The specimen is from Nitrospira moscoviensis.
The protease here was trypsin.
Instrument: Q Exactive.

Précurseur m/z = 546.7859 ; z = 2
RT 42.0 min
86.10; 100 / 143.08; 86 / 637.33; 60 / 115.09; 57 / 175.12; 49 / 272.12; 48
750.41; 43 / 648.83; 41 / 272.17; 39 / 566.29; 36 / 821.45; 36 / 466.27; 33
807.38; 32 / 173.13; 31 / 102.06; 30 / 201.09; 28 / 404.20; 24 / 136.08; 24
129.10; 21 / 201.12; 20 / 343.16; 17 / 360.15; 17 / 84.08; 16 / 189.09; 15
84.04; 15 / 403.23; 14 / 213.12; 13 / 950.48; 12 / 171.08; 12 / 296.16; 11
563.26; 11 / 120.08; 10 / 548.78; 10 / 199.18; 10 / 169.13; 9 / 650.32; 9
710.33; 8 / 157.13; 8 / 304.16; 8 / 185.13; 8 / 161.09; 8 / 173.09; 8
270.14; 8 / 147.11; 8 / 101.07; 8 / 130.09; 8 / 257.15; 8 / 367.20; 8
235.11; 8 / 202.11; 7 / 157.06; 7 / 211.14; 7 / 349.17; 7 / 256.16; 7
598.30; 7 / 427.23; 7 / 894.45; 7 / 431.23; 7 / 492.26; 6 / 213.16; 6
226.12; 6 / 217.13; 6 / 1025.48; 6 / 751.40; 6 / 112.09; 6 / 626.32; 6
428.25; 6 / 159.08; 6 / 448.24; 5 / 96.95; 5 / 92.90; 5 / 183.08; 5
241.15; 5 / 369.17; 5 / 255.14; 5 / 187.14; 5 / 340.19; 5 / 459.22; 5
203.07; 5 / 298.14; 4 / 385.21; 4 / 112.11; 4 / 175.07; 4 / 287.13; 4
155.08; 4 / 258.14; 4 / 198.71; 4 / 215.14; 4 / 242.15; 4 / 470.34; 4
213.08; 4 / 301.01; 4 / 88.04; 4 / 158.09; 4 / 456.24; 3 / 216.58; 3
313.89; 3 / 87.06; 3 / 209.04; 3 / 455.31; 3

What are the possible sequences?
AAEALAYVER
Estimated confidence: confident

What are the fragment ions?
175.12 -> y1 | 304.16 -> y2 | 403.23 -> y3 | 566.29 -> y4 | 637.33 -> y5 | 750.41 -> y6 | 821.45 -> y7 | 950.48 -> y8 | 143.08 -> b2 | 272.12 -> b3 | 343.16 -> b4 | 456.24 -> b5 | 158.09 -> y1-NH3 | 287.13 -> y2-NH3 | 367.20 -> y6-NH3²⁺ | 115.09 -> a2 | 428.25 -> a5 | 157.13 -> int AL-CO | 173.09 -> int AE-CO | 183.08 -> int AE-H2O | 185.13 -> int AL | 201.09 -> int AE | 235.11 -> int AY | 256.16 -> int ALA | 84.04 -> immonium E-H2O | 86.10 -> immonium L/I | 102.06 -> immonium E | 112.09 -> immonium R-NH3 | 136.08 -> immonium Y

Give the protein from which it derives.
Phosphoribosylamine--glycine ligase (purD, A0A0K2GC88), residues 126 to 135.

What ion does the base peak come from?
The ion immonium L/I gives the peak at m/z 86.10; it corresponds to the immonium ion of leucine or isoleucine.